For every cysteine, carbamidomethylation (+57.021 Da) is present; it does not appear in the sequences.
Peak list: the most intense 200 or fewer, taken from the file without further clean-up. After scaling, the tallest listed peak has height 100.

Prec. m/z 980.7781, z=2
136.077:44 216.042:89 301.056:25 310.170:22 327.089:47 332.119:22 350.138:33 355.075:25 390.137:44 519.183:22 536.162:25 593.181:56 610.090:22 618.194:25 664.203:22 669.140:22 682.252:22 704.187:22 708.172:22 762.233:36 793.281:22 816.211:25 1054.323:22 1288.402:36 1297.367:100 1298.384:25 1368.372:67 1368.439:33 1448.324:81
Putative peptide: YGEY[Phospho]AY[Phospho]Y[Phospho]EYEY[Phospho]K (fairly high)
Mods: phosphorylation on Y4, phosphorylation on Y6, phosphorylation on Y7 and phosphorylation on Y11
Molecular formula: C80H101N13O37P4
Monoisotopic mass: 1959.5372 Da
Error: +2.3 ppm
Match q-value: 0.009
Observed mass: 1959.542 Da
Order not shown by the fragments: Y1-E3, Y7-E8, Y11-K12
Fragment ions:
y2 390.137
y3 519.183
y4 682.252
y6 1054.323
y7 1297.367
y8 1368.372
b3 350.138
b5 664.203
y5-H2O 793.281
b3-H2O 332.119
imm Y 136.077
imm Y(ph) 216.042

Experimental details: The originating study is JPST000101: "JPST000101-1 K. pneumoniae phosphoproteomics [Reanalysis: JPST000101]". Organism of origin: Klebsiella pneumoniae. The sample: extract: phosphopeptide enrichment. Protein cleavage by trypsin. The peptides were measured on TripleTOF 5600.